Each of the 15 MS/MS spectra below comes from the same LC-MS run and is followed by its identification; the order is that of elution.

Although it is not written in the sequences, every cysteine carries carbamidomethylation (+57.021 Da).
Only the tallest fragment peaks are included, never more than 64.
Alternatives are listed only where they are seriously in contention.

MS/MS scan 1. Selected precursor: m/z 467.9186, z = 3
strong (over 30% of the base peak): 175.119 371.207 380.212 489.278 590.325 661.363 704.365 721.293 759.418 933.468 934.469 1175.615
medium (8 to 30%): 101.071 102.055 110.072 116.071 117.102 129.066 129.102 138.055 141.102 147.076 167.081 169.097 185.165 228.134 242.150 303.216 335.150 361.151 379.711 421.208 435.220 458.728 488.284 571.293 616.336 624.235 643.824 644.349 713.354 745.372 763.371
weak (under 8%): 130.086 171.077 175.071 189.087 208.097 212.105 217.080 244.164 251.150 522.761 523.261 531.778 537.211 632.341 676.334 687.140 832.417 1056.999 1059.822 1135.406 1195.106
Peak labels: 303.216 [y2 +RK]; 489.278 [y4 +AD]; 704.365 [y6 +SQ]; 832.417 [y7 +Q]; 933.468 [y8 +T]; 228.134 [b2 +VQ]; 129.102 [y1-H2O]; 130.086 [y1-NH3]; 458.728 [y8-NH3(2+)]; 522.761 [y9-NH3(2+)]; 101.071 [imm. Q]
Likeliest peptide: VQLQTQSQADRK
Estimated probability: 0.90
Calculated monoisotopic mass: 1400.7372 Da
Precursor mass error: -2.3 ppm
Protein match: AT23463p (Dic3, Q8T406)
Precursor neutral mass: 1400.734 Da

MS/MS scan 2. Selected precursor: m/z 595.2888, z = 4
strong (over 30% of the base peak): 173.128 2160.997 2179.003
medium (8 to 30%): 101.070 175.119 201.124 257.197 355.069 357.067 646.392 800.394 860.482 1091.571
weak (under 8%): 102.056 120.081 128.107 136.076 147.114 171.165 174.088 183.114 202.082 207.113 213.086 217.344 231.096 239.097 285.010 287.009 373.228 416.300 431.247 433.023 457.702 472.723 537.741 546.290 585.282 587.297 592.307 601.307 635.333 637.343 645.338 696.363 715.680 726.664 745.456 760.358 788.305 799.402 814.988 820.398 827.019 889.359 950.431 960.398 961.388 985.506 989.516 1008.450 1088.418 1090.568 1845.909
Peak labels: 147.114 [y1 +K]; 416.300 [y3 +LR]; 646.392 [y5 +TE]; 745.456 [y6 +V]; 373.228 [y6(2+)]; 860.482 [y7 +D]; 989.516 [y8 +E]; 1090.568 [y9 +T]; 645.338 [y11(2+) +AQ]; 726.664 [y18(3+)]; 201.124 [b2 +TV]; 601.307 [y10-NH3(2+)]; 2160.997 [y18-NH3]; 183.114 [b2-H2O]; 173.128 [a2]; 213.086 [ET-H2O internal]; 231.096 [ET internal]; 101.070 [imm. Q]; 102.056 [imm. E]
Likeliest peptide: TVEDREEETAQTEDVTELRK
Estimated probability: 0.90
Calculated monoisotopic mass: 2377.1245 Da
Precursor mass error: +0.7 ppm
Protein match: WD repeat-containing protein on Y chromosome (WDY, B4F7L9)
Precursor neutral mass: 2377.126 Da

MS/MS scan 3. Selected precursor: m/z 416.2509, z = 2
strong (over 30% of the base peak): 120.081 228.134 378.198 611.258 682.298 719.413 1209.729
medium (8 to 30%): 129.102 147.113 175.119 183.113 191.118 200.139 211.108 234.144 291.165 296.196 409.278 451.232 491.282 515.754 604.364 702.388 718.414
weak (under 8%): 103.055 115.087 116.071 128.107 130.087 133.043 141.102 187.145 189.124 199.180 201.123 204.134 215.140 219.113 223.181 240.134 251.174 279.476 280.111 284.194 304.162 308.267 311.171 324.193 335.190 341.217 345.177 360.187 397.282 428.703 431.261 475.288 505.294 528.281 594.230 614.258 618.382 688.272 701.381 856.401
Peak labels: 147.113 [y1 +K]; 234.144 [y2 +S]; 291.165 [y3 +G]; 378.198 [y4 +S]; 491.282 [y5 +I]; 604.364 [y6 +L]; 718.414 [y7 +N]; 228.134 [b2 +LN]; 341.217 [b3 +L]; 129.102 [y1-H2O]; 130.087 [y1-NH3]; 360.187 [y4-H2O]; 701.381 [y7-NH3]; 211.108 [b2-NH3]; 324.193 [b3-NH3]; 200.139 [a2]; 345.177 [ISGS internal]
Likeliest peptide: LNLISGSK
Estimated probability: 0.99
Calculated monoisotopic mass: 830.4862 Da
Precursor mass error: +1.3 ppm
Protein match: Male fertility factor kl5 (kl-5, Q5LJN5)
Precursor neutral mass: 830.487 Da

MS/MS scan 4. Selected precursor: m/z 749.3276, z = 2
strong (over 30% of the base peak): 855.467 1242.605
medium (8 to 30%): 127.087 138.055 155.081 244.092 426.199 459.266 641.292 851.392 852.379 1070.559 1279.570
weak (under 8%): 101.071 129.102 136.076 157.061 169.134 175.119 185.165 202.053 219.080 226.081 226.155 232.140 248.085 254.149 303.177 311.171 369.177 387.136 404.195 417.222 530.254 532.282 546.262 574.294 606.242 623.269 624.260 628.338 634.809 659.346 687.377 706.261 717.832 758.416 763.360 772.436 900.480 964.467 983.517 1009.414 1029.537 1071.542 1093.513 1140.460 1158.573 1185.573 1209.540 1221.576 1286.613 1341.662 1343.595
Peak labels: 175.119 [y1 +R]; 851.392 [y7]; 426.199 [y7(2+)]; 964.467 [y8 +I]; 1093.513 [y9 +E]; 1279.570 [y11 +AD]; 219.080 [b2 +AM(+15.99)]; 155.081 [b2-CH4SO]; 387.136 [b4-H2O]
Likeliest peptide: AM(+15.99)ADEISTMEVER
Estimated probability: 0.90
Calculated monoisotopic mass: 1496.6487 Da
Precursor mass error: -5.4 ppm
Protein match: Tektin (Tektin-A, Q9V3M9)
Precursor neutral mass: 1496.641 Da
Probable second peptide in the scan: IVQEEQILENQR [z=2] - 303.177 [y2]; 417.222 [y3]; 546.262 [y4]; 659.346 [y5]; 1029.537 [y8]; 1158.573 [y9]

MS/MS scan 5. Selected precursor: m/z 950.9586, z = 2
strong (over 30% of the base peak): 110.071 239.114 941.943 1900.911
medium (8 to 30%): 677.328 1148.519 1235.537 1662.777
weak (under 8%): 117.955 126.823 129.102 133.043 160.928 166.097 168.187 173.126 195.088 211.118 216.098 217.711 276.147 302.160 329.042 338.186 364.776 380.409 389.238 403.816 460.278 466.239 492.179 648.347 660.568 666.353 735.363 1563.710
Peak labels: 389.238 [y3 +LEK]; 460.278 [y4 +A]; 677.328 [y6 +GC]; 1148.519 [y11]; 1235.537 [y12 +S]; 1563.710 [y15 +QSL]; 1662.777 [y16 +V]; 239.114 [b2 +HT]; 338.186 [b3 +V]; 466.239 [b4 +Q]; 666.353 [b6 +SL]; 129.102 [y1-H2O]; 648.347 [b6-H2O]; 211.118 [a2]; 941.943 [p-H2O(2+)]; 1900.911 [p]; 216.098 [QS internal]; 110.071 [imm. H]; 133.043 [imm. C(cam)]
Likeliest peptide: HTVQSLSAGDIDGCALEK
Estimated probability: 0.90
Calculated monoisotopic mass: 1899.8996 Da
Precursor mass error: +1.6 ppm
Precursor neutral mass: 1899.903 Da

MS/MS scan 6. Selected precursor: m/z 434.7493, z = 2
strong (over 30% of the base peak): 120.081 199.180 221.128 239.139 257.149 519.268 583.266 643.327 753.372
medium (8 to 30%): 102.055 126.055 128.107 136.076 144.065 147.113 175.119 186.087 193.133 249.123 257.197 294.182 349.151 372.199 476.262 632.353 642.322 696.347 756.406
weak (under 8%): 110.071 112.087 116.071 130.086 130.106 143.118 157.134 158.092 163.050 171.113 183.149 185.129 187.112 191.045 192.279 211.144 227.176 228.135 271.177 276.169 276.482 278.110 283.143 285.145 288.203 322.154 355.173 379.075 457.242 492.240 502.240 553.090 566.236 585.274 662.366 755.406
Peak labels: 147.113 [y1 +K]; 294.182 [y2 +F]; 457.242 [y3 +Y]; 642.322 [y5 +AN]; 755.406 [y6 +I]; 227.176 [b2 +II]; 130.086 [y1-NH3]; 276.169 [y2-H2O]; 199.180 [a2]; 349.151 [ANY internal]; 120.081 [imm. F]; 136.076 [imm. Y]
Likeliest peptide: IIANYFK
Estimated probability: 0.95
Calculated monoisotopic mass: 867.4854 Da
Precursor mass error: -1.6 ppm
Protein match: AT04406p (CG6471, Q8IHG3)
Precursor neutral mass: 867.484 Da

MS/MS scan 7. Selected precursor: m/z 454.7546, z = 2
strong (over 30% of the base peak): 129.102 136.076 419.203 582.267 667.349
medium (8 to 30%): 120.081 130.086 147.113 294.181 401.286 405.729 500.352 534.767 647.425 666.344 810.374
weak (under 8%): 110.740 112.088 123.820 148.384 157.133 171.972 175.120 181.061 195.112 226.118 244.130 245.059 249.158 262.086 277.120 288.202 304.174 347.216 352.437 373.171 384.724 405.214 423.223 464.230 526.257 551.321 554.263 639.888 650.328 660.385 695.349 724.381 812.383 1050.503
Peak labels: 175.120 [y1 +R]; 288.202 [y2 +I]; 401.286 [y3 +L]; 500.352 [y4 +V]; 647.425 [y5 +F]; 262.086 [b2 +NM(+15.99)]; 245.059 [b2-NH3]; 112.088 [imm. R-NH3]; 120.081 [imm. F]
Likeliest peptide: NM(+15.99)FVLIR
Estimated probability: 0.99
Calculated monoisotopic mass: 907.4950 Da
Precursor mass error: -0.3 ppm
Protein match: Dynein heavy chain at 16F (Dhc16F, Q9VWZ3)
Precursor neutral mass: 907.495 Da
Probable second peptide in the scan: RFDYIDKEFK [z=3] - 147.113 [y1]; 294.181 [y2]; 304.174 [b2]; 419.203 [b3]; 423.223 [y3]; 551.321 [y4]; 582.267 [b4]; 666.344 [y5]; 695.349 [b5]; 810.374 [b6]

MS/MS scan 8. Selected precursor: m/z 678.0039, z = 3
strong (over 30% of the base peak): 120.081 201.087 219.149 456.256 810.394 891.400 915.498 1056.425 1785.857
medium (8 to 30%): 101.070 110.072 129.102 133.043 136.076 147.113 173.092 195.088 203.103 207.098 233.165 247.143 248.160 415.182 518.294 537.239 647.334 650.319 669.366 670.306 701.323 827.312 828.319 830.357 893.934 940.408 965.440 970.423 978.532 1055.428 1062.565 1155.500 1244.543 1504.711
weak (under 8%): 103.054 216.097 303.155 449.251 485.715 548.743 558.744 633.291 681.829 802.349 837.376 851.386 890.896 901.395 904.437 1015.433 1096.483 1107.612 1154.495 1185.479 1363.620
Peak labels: 147.113 [y1 +K]; 518.294 [y5]; 647.334 [y6 +E]; 810.394 [y7 +Y]; 970.423 [y8 +C]; 485.715 [y8(2+)]; 1785.857 [y15]; 247.143 [b2 +FV]; 915.498 [b8]; 1062.565 [b9 +F]; 129.102 [y1-H2O]; 449.251 [b8-H2O(2+)]; 219.149 [a2]; 101.070 [imm. Q]; 120.081 [imm. F]; 133.043 [imm. C(cam)]; 136.076 [imm. Y]
Likeliest peptide: FVIRPSSQFCYEGQSVK
Estimated probability: 0.90
Calculated monoisotopic mass: 2030.9884 Da
Precursor mass error: +0.7 ppm
Protein match: Bent, isoform F (bt, D1YSG0)
Precursor neutral mass: 2030.990 Da

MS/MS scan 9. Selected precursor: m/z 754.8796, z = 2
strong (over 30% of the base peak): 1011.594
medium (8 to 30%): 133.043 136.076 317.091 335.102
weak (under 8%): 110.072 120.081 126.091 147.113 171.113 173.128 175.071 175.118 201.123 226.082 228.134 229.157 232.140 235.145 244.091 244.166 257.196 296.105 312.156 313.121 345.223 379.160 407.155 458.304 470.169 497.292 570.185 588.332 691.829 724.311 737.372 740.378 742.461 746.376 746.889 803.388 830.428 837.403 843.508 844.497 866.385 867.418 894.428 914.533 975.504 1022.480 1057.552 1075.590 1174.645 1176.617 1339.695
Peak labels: 175.118 [y1 +R]; 232.140 [y2 +G]; 345.223 [y3 +I]; 458.304 [y4 +L]; 742.461 [y7 +GNL]; 843.508 [y8 +T]; 914.533 [y9 +A]; 1011.594 [y10 +P]; 1174.645 [y11 +Y]; 175.071 [b2 +SS]; 335.102 [b3 +C]; 497.292 [y10-H2O(2+)]; 317.091 [b3-H2O]; 746.376 [p-NH3(2+)]; 171.113 [IG internal]; 228.134 [NL internal]; 133.043 [imm. C(cam)]; 136.076 [imm. Y]
Likeliest peptide: SSCYPATGNLLIGR
Estimated probability: 0.99
Calculated monoisotopic mass: 1507.7453 Da
Precursor mass error: -0.4 ppm
Protein match: Laminin subunit beta-1 (LanB1, P11046)
Precursor neutral mass: 1507.745 Da

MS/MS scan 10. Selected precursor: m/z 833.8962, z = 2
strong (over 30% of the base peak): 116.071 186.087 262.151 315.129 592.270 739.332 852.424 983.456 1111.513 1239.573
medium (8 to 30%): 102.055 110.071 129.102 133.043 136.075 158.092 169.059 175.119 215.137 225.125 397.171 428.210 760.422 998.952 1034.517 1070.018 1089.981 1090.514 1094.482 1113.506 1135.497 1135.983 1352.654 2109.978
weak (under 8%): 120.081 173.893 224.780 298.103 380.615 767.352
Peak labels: 175.119 [y1 +R]; 262.151 [y2 +S]; 592.270 [y5 +TND]; 739.332 [y6 +F]; 852.424 [y7 +I]; 983.456 [y8 +M]; 1111.513 [y9 +Q]; 1239.573 [y10 +Q]; 1352.654 [y11 +I]; 186.087 [b2 +NA]; 315.129 [b3 +E]; 428.210 [b4 +I]; 1094.482 [y9-NH3]; 169.059 [b2-NH3]; 298.103 [b3-NH3]; 158.092 [a2]; 102.055 [imm. E]; 120.081 [imm. F]
Likeliest peptide: NAEIQQMIFTNDSR
Estimated probability: 0.99
Calculated monoisotopic mass: 1665.7781 Da
Precursor mass error: -0.1 ppm
Protein match: AT22944p (tous, Q8IHA3)
Precursor neutral mass: 1665.778 Da

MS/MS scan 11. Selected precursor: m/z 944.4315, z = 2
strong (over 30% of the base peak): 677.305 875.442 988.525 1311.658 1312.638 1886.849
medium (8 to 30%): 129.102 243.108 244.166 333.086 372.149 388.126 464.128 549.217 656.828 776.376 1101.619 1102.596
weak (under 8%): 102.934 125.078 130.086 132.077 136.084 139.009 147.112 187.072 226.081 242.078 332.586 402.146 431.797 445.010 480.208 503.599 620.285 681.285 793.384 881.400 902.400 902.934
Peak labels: 147.112 [y1 +K]; 244.166 [y2 +P]; 793.384 [y6]; 1311.658 [y11]; 333.086 [b3 +GCD]; 464.128 [b4 +M]; 129.102 [y1-H2O]; 130.086 [y1-NH3]; 776.376 [y6-NH3]
Likeliest peptide: GCDMLPVNHAFELCPK
Estimated probability: 0.90
Calculated monoisotopic mass: 1886.8477 Da
Precursor mass error: +0.4 ppm
Precursor neutral mass: 1886.848 Da
Probable second peptide in the scan: NQEADNLIIVVGTENEK [z=2] - 243.108 [b2]; 372.149 [b3]; 620.285 [y5]; 875.442 [y8]; 988.525 [y9]; 1101.619 [y10]

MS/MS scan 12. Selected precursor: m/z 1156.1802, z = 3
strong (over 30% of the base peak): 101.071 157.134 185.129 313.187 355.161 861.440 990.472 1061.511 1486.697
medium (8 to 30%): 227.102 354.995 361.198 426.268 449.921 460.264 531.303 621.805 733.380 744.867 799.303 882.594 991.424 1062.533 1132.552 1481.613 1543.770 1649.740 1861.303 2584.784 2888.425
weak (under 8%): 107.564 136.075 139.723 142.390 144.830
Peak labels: 361.198 [y2 +WR]; 460.264 [y3 +V]; 531.303 [y4 +A]; 733.380 [y6 +AM]; 861.440 [y8 +GA]; 990.472 [y9 +E]; 1061.511 [y10 +A]; 1132.552 [y11 +A]; 1486.697 [y14 +PEQ]; 185.129 [b2 +AL]; 313.187 [b3 +Q]; 426.268 [b4 +L]; 621.805 [y12-H2O(2+)]; 157.134 [a2]; 227.102 [PE internal]; 355.161 [PEQ internal]; 101.071 [imm. Q]; 136.075 [imm. Y]
Likeliest peptide: ALQLQGCTTCHVDGM(+15.99)EYPEQAAEGAAMAVWR
Estimated probability: 0.90
Calculated monoisotopic mass: 3465.5210 Da
Precursor mass error: -0.6 ppm
Protein match: Cytosol aminopeptidase (S-Lap8, Q7K5K9)
Precursor neutral mass: 3465.519 Da

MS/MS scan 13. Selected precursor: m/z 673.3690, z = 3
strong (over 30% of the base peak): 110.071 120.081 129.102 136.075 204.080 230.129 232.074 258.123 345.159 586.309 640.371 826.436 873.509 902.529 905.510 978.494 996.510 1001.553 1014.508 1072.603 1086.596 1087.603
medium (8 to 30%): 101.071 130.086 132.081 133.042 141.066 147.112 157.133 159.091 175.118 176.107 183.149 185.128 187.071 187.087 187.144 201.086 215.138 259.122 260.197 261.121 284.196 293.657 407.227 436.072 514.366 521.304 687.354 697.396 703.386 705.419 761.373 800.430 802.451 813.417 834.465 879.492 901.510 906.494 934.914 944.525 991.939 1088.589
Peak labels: 147.112 [y1 +K]; 260.197 [y2 +L]; 521.304 [y4 +NF]; 705.419 [y6 +AI]; 834.465 [y7 +E]; 905.510 [y8 +A]; 640.371 [b5]; 697.396 [b6 +G]; 826.436 [b7 +E]; 1014.508 [b9 +TS]; 129.102 [y1-H2O]; 130.086 [y1-NH3]; 996.510 [b9-H2O]; 101.071 [imm. Q]; 120.081 [imm. F]
Likeliest peptide: RIQLEGETSVAEAINFLK
Estimated probability: 0.99
Calculated monoisotopic mass: 2017.0844 Da
Precursor mass error: +0.4 ppm
Protein match: FI06002p (Rcd7, Q9VW08)
Precursor neutral mass: 2017.085 Da

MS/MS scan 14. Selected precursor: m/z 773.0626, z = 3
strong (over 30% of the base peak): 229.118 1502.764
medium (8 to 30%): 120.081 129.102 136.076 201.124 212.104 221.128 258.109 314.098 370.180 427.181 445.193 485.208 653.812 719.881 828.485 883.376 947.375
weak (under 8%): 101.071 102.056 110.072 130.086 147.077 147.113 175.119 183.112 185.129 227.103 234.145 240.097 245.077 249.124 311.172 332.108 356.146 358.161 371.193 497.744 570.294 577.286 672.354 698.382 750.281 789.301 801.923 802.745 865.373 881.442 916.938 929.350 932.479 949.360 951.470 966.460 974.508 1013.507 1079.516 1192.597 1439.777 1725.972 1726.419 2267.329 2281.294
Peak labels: 147.113 [y1 +K]; 698.382 [y6]; 932.479 [y8 +AY]; 1079.516 [y9 +M(+15.99)]; 1192.597 [y10 +L]; 1502.764 [y13 +PNV]; 229.118 [b2 +ID]; 358.161 [b3 +E]; 445.193 [b4 +S]; 129.102 [y1-H2O]; 130.086 [y1-NH3]; 427.181 [b4-H2O]; 201.124 [a2]; 311.172 [VPN internal]; 314.098 [DES-H2O internal]; 332.108 [DES internal]; 102.056 [imm. E]; 110.072 [imm. H]; 136.076 [imm. Y]
Likeliest peptide: IDESIGTVPNVLM(+15.99)AYAHELTK
Estimated probability: 0.90
Calculated monoisotopic mass: 2316.1671 Da
Precursor mass error: -0.5 ppm
Precursor neutral mass: 2316.166 Da

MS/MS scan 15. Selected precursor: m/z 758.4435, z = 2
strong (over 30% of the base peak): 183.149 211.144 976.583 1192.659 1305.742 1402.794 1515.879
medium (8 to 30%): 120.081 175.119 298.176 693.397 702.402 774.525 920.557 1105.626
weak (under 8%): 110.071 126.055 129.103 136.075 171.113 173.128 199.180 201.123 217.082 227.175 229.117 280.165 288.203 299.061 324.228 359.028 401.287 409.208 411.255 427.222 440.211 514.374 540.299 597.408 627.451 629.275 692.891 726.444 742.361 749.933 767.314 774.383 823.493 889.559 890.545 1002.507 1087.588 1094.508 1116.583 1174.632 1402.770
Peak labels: 175.119 [y1 +R]; 288.203 [y2 +L]; 401.287 [y3 +L]; 514.374 [y4 +L]; 627.451 [y5 +L]; 774.525 [y6 +F]; 976.583 [y8 +SD]; 1105.626 [y9 +E]; 1192.659 [y10 +S]; 1305.742 [y11 +L]; 1402.794 [y12 +P]; 211.144 [b2 +IP]; 324.228 [b3 +L]; 540.299 [b5 +SE]; 742.361 [b7 +SD]; 1002.507 [b9 +FL]; 692.891 [y12-H2O(2+)]; 183.149 [a2]; 749.933 [p-NH3(2+)]; 1515.879 [p]; 173.128 [LS-CO internal]; 199.180 [LL-CO internal]; 201.123 [LS internal]; 217.082 [SE internal]; 227.175 [LL internal]; 280.165 [PLS-H2O internal]; 298.176 [PLS internal]; 629.275 [PLSESD internal]; 120.081 [imm. F]
Likeliest peptide: IPLSESDFLLLLR
Estimated probability: 0.99
Calculated monoisotopic mass: 1514.8708 Da
Precursor mass error: +1.1 ppm
Protein match: GH12158p (anon-WO0140519.42, Q9VFT7)
Precursor neutral mass: 1514.872 Da

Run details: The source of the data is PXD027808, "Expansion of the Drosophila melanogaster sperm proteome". The biological source of the sample is Drosophila melanogaster. Proteolysis was carried out with trypsin. The spectra were recorded on Q Exactive.